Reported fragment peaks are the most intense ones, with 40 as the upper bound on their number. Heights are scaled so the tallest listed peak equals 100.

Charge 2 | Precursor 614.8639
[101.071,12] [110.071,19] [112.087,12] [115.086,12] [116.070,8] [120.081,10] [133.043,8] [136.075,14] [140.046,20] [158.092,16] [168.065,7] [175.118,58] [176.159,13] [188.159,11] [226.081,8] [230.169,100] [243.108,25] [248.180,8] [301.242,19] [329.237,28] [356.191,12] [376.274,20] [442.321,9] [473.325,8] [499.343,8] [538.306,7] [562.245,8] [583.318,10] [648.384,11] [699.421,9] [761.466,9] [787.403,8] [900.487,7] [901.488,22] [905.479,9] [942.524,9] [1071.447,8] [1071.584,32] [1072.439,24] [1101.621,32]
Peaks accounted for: 101.071 is imm Q; 112.087 is imm R-NH3; 158.092 is y(1)-NH3+; 175.118 is y(1)+; 230.169 is intact tag; 243.108 is int(QGG); 301.242 is a(1)+; 329.237 is b(1)+; 356.191 is int(QGGL); 442.321 is b(2)+; 499.343 is b(3)+; 699.421 is b(5)+; 787.403 is y(8)+; 900.487 is y(9)+
First choice: (+229.16)-VIGAEQGGLR (0.99)
Chemical formula: C50[13C]4H94N15[15N]O16
Calculated monoisotopic mass: 1227.7138 Da
Precursor mass error: -0.5 ppm
Explained intensity: 48%
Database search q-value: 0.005
From protein: HSF-type DNA-binding domain-containing protein (NEMVEDRAFT_v1g86916, A7RMH2)
Species: Nematostella vectensis

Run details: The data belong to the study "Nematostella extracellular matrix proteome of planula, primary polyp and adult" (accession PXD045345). Species sampled: Nematostella vectensis. The sample: material: decellularized mesoglea (extracellular matrix). Proteins were proteolysed with trypsin. Data were collected on Q Exactive.